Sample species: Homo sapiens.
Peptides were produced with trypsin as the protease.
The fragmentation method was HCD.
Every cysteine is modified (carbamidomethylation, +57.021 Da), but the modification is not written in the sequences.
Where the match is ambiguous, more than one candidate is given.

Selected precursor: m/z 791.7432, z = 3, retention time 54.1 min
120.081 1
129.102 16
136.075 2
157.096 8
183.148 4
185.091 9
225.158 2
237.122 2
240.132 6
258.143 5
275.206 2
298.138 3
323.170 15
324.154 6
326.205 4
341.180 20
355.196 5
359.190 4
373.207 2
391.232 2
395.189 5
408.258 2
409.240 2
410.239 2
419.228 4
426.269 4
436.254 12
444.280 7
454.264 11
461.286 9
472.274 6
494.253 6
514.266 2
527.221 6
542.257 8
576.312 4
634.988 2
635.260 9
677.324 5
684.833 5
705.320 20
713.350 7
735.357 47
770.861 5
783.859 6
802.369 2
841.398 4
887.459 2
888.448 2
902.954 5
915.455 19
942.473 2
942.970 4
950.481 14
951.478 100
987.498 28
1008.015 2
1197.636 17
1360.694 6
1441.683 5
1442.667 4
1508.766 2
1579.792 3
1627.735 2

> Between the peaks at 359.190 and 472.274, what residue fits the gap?
The spacing of 113.084 matches leucine or isoleucine (L/I), whose residue mass is 113.084.

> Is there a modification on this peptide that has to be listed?
No.

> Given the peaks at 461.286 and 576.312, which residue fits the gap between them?
gap=115.026; residue=aspartate (D); residue mass=115.027

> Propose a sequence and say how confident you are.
{"GVTTLPPEAFYPIPWQDWKK": "99%"}

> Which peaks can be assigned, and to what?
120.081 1 Imm-F
129.102 16 a2
136.075 2 Imm-Y
157.096 8 b2
183.148 4 ?
185.091 9 ?
225.158 2 ?
237.122 2 ?
240.132 6 b3-H2O
258.143 5 b3
275.206 2 y2
298.138 3 internal PEA
323.170 15 ?
324.154 6 internal PPE
326.205 4 ?
341.180 20 b4-H2O
355.196 5 ?
359.190 4 b4
373.207 2 ?
391.232 2 ?
395.189 5 internal PPEA
408.258 2 ?
409.240 2 internal TLPP
410.239 2 ?
419.228 4 ?
426.269 4 ?
436.254 12 ?
444.280 7 a5
454.264 11 b5-H2O
461.286 9 y3
472.274 6 b5
494.253 6 y7^2+
514.266 2 ?
527.221 6 internal PWQD
542.257 8 internal PPEAF
576.312 4 y4
634.988 2 ?
635.260 9 ?
677.324 5 ?
684.833 5 ?
705.320 20 internal PPEAFY
713.350 7 ?
735.357 47 ?
770.861 5 ?
783.859 6 ?
802.369 2 ?
841.398 4 internal PWQDWK
887.459 2 ?
888.448 2 ?
902.954 5 y14^2+
915.455 19 ?
942.473 2 y15-H2O^2+
942.970 4 y15-NH3^2+
950.481 14 ?
951.478 100 y15^2+
987.498 28 y7
1008.015 2 y16^2+
1197.636 17 y9
1360.694 6 y10
1441.683 5 ?
1442.667 4 ?
1508.766 2 ?
1579.792 3 ?
1627.735 2 ?

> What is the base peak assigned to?
m/z 951.478 is identified as y15^2+, representing the last 15 residues (PPEAFYPIPWQDWKK), charge 2+.

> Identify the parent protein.
Lactosylceramide 4-alpha-galactosyltransferase (A4GALT, Q9NPC4), residues 275 to 294.

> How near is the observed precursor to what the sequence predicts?
m/z calculated: 791.7474. Resulting error: -5.4 ppm.

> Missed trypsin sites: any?
Yes, 1; the enzyme did not cut after K19.